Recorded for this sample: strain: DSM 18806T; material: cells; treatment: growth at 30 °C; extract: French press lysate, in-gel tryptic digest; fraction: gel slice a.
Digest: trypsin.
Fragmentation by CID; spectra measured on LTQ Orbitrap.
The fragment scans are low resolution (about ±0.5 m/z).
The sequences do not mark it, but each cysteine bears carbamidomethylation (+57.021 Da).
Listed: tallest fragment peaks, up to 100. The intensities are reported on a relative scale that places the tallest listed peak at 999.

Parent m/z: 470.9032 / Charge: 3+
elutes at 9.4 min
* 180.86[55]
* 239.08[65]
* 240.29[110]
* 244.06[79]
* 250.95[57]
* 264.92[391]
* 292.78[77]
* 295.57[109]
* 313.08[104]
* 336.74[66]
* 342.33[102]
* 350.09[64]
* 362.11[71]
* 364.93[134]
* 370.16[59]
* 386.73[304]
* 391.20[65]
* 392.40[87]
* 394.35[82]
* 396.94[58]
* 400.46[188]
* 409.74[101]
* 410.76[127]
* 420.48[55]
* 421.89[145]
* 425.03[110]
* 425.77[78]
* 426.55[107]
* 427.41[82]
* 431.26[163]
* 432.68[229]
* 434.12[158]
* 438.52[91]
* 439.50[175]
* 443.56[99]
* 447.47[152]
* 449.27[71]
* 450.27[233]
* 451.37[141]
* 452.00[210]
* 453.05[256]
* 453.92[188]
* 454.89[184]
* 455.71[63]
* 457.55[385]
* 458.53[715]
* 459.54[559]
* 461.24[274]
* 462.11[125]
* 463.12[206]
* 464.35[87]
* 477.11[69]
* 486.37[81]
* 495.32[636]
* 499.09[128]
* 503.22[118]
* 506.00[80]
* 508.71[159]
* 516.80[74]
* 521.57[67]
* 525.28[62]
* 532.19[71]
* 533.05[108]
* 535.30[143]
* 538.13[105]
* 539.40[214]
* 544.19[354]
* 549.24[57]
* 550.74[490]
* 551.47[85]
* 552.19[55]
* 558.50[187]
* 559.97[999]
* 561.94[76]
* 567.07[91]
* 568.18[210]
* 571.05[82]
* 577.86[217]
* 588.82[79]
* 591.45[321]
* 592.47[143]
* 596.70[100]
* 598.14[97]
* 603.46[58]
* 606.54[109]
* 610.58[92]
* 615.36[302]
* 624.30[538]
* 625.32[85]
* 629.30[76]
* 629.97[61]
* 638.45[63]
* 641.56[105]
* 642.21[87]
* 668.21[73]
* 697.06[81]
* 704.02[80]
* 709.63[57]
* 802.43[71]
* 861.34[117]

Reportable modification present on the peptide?
No, nothing to report.

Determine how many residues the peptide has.
Number of residues: 12.

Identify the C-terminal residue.
Lysine, i.e. K.

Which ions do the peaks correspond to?
a_2 264.92, y_8(2+) 431.26, y_9(2+) 495.32, b_9(2+) or y_4-H2O 503.22, b_4-H2O 532.19, y_10(2+) 559.97, y_11(2+) 624.30, b_5-H2O 629.30, y_8 861.34

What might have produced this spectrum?
YEEKPTAADKMK
Estimated confidence: 0.98

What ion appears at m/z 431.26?
That's y_8(2+) at m/z 431.26, in other words the last 8 residues (PTAADKMK), charge 2+.

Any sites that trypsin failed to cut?
Missed sites: 1, after K10.